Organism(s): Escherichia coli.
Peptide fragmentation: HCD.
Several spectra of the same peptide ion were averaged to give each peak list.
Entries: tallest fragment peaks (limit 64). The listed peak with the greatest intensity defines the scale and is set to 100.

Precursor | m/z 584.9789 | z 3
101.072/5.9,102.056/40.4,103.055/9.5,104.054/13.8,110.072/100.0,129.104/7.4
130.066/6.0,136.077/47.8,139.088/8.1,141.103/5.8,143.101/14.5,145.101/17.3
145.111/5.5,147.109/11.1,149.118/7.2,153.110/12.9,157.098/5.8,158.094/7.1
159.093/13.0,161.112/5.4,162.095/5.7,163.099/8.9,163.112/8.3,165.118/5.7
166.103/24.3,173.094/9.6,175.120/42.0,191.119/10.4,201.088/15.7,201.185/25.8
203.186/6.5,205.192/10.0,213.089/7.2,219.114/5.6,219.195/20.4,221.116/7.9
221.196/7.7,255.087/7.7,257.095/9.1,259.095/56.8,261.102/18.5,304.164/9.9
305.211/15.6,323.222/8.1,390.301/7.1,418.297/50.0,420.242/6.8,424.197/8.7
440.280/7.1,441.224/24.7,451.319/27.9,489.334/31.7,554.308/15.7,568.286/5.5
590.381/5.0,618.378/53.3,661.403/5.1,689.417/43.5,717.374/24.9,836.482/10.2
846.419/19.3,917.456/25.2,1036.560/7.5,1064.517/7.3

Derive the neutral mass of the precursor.
In daltons, 1751.915, from (m/z − 1.00728) × 3.

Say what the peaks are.
y1 +R 175.12
y2 +E 304.16
y3 +H 441.22
y3²⁺ 221.12
y4 +L 554.31
y5 +Y 717.37
y6 +E 846.42
y7 +A 917.46
y8 +F 1064.52
y9²⁺ +A 568.29
b1 +[iTRAQ8plex]-L 418.30
b2 +A 489.33
b3 +E 618.38
b4 +A 689.42
b5 +F 836.48
b7 +AE 1036.56
y1-NH3 158.09
y3-NH3 424.20
a1 390.30
a3 590.38
int. AE-CO 173.09
int. AF-CO 191.12
int. AE 201.09
int. AF 219.11
immonium E 102.06
immonium H 110.07
immonium Y 136.08
whole tag 305.21

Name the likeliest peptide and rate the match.
[iTRAQ8plex]-LAEAFAEYLHER - very strong

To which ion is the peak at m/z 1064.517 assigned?
mz=1064.517; ion=y8; description=the last 8 residues (FAEYLHER), charge 1+

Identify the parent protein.
Methionine synthase (metH, P13009), residues 1095 to 1106.

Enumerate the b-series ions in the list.
b1, b2, b3, b4, b5 and b7.